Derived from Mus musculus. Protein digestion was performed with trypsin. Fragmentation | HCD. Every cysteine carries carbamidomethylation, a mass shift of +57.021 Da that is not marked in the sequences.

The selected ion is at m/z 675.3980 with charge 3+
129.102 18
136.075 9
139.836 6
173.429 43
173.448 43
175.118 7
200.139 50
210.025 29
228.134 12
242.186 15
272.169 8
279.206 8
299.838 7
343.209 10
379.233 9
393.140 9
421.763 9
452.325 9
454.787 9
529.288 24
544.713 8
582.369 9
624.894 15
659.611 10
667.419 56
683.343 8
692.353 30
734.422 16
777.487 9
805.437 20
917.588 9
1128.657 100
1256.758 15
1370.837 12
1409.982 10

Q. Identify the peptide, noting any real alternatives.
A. NIQAEVLKPLLLYWAPR, secure

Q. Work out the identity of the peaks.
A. [(1128.657, "y9"), (200.139, "a2"), (692.353, "y5"), (529.288, "y4"), (805.437, "y6"), (242.186, "int. LK"), (1256.758, "y10"), (228.134, "b2"), (343.209, "y3"), (452.325, "int. LKPL"), (136.075, "immonium Y"), (272.169, "y2"), (175.118, "y1")]

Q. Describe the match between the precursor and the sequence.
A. Computed m/z 675.3946, giving +5.1 ppm error.

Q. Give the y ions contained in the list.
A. y1, y2, y3, y4, y5, y6, y9 and y10.